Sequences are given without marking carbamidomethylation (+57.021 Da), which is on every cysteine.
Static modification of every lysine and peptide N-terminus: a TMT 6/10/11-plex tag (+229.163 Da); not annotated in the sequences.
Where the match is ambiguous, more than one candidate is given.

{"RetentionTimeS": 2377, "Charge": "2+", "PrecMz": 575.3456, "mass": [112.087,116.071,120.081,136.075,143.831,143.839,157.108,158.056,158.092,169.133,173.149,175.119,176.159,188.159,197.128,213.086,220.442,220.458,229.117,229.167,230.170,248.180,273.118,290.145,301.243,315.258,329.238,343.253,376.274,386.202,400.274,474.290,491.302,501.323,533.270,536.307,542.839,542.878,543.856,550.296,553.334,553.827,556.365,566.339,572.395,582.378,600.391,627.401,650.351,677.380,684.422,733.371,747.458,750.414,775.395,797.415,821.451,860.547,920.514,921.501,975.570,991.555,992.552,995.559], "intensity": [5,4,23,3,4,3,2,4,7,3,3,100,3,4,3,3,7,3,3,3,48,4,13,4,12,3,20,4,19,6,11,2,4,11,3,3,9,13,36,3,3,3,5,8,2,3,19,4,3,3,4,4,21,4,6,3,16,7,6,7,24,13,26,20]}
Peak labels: 175.119: y1 +R, 290.145: y2 +D, 550.296: y4 +FL, 750.414: y6 +TV, 821.451: y7 +A, 329.238: b1 +V, 400.274: b2 +A, 501.323: b3 +T, 600.391: b4 +V, 747.458: b5 +F, 860.547: b6 +L, 975.570: b7 +D, 157.108: y1-H2O, 158.092: y1-NH3, 273.118: y2-NH3, 386.202: y3-NH3, 533.270: y4-NH3, 582.378: b4-H2O, 301.243: a1, 572.395: a4, 566.339: p-H2O++, 229.117: internal LD, 112.087: imm(R-NH3), 120.081: imm(F), 230.170: tag ion
Peptide: VATVFLDR
Chance of being right: 99%
Theoretical neutral mass: 1148.6756 Da
Bonds covered: 7 of 7
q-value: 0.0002
Observed mass: 1148.677 Da
Order not fixed by the main ion series: none

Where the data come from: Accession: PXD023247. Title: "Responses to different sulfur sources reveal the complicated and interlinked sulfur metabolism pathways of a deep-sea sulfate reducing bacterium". Source organism: Oceanidesulfovibrio marinus. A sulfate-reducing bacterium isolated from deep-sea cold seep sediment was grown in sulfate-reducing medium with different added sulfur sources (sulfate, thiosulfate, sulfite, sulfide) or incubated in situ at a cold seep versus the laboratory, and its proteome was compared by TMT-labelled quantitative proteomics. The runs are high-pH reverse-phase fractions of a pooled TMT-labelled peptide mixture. Sample details: run type: fraction series; strain: CS1; material: cells. Digested with trypsin. For these measurements the instrument was Q Exactive Plus and fragmentation was done by HCD.